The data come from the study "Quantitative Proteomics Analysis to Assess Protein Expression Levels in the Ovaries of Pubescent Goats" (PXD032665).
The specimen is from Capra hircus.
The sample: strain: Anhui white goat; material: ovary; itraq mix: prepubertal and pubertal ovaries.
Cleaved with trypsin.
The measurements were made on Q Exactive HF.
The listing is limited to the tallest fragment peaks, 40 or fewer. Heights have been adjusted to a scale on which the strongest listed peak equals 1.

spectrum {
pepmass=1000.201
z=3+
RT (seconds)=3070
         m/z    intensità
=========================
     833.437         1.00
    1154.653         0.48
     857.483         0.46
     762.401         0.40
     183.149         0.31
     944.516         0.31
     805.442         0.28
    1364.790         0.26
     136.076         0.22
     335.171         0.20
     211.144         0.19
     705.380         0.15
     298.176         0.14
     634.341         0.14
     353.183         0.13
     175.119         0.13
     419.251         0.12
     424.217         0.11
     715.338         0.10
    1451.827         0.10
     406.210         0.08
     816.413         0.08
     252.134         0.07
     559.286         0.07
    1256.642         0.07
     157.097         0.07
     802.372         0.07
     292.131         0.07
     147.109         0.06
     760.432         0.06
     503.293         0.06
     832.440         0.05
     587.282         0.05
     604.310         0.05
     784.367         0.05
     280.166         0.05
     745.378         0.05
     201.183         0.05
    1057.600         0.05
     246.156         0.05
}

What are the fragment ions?
- 175.119: y1 +R
- 246.156: y2 +A
- 503.293: y5 +SAV
- 760.432: y8 +GSL
- 857.483: y9 +P
- 944.516: y10 +S
- 1057.600: y11 +L
- 1154.653: y12 +P
- 1364.790: y14 +PL
- 1451.827: y15 +S
- 419.251: b1 +[iTRAQ8plex]-N
- 634.341: b3 +TN
- 705.380: b4 +A
- 762.401: b5 +G
- 833.437: b6 +A
- 1256.642: b11
- 745.378: b5-NH3
- 816.413: b6-NH3
- 805.442: a6
- 183.149: internal-PL-CO
- 211.144: internal-PL
- 252.134: internal-PPG
- 280.166: internal-SPL-H2O
- 292.131: internal-YQ
- 298.176: internal-SPL
- 353.183: internal-PPGT
- 424.217: internal-PPGTA
- 587.282: internal-PPGTAY
- 136.076: Y immonium

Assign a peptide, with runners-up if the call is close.
[iTRAQ8plex]-NTNAGAPPGTAYQSPLPLSPGSLSAVAR
Match confidence: 99%

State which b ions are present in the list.
b1, b3, b4, b5, b6 and b11.

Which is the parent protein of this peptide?
2-oxoglutarate dehydrogenase complex component E1 (OGDH, A0A8C2QS35), residues 82 to 109.

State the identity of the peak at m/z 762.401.
The peak at m/z 762.401 is the ion b5, which here means the first 5 residues (NTNAG), charge 1+.